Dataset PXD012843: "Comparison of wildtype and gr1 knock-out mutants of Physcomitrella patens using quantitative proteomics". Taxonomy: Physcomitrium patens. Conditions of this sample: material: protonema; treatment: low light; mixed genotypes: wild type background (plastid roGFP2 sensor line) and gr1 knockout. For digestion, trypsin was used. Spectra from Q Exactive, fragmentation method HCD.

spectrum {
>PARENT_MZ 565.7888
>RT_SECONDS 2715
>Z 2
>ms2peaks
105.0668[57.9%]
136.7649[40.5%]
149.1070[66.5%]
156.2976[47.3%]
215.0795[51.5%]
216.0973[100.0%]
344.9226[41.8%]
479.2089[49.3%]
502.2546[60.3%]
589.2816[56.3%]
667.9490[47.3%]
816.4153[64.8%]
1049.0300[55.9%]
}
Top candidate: SQVGAVSPEEK
Probability: 0.90
Calculated mass: 1129.5615 Da | Bond coverage: 4 of 10 | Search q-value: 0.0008 | Source protein: ER membrane protein complex subunit 1 (LOC112276735, A9SFI2) | Protein's organism: Physcomitrium patens | Neutral mass: 1129.563 Da
Assignments:
216.0973,b2
502.2546,y4
589.2816,y5
816.4153,y8